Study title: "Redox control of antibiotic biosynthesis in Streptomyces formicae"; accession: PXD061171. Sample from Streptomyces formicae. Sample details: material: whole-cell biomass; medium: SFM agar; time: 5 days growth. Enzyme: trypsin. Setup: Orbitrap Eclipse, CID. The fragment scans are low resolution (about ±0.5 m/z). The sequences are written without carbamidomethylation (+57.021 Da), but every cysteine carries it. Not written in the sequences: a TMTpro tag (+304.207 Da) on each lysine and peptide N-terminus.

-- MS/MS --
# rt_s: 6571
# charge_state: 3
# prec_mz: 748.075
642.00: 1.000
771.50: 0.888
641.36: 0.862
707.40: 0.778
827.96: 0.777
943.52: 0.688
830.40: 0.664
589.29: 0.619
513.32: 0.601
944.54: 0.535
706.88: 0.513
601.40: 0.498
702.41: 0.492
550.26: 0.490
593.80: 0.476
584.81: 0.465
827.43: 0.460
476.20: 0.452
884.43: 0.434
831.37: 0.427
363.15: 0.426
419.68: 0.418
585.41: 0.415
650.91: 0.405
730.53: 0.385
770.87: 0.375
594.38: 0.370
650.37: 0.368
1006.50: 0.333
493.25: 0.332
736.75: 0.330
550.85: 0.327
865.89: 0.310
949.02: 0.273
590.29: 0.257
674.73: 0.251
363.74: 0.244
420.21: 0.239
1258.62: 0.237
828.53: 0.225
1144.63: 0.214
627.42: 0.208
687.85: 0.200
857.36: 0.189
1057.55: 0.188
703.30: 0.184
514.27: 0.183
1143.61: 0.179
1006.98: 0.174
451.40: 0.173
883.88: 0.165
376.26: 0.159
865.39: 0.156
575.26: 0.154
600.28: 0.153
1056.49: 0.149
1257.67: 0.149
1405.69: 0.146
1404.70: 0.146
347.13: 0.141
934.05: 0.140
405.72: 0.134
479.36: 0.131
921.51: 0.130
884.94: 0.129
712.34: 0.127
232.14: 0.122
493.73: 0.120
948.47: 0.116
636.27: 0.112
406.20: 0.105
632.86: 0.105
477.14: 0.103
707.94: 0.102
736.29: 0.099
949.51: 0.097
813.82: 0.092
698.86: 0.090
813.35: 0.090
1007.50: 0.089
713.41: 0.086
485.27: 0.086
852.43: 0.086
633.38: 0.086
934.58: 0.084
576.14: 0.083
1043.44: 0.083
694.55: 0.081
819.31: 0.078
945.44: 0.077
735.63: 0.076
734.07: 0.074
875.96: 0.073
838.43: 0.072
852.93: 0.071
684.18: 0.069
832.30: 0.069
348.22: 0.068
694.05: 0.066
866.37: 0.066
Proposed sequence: AHPDIFNSLLQILEDGR (confidence 99%)
Modifications: only the fixed ones | Chemical formula: C94[13C]7H161N25[15N]2O30 | Monoisotopic mass: 2241.2078 Da | Cleavages seen: 14 of 16 | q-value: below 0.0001 | Observed mass: 2241.203 Da
Peak annotations: 827.96 = b12^2; 943.52 = y8; 830.40 = y7; 589.29 = y5; 513.32 = b2; 706.88 = b10^2; 702.41 = y6; 550.26 = b7^2; 593.80 = b8^2; 476.20 = y4; 884.43 = b13^2; 831.37 = y7+i; 363.15 = b4^2; 419.68 = b5^2; 770.87 = b11^2; 650.37 = b9^2; 1006.50 = b15^2; 493.25 = b6^2; 865.89 = y15^2; 949.02 = b14^2; 590.29 = y5+i; 703.30 = y6+i; 514.27 = b2+i; 1143.61 = y10; 376.26 = b1; 1056.49 = y9; 1257.67 = y11; 1405.69 = y12+i; 1404.70 = y12; 347.13 = y3; 934.05 = y16^2; 232.14 = y2; 477.14 = y4+i; 485.27 = a2; 838.43 = b5; 694.05 = y12-H2O^2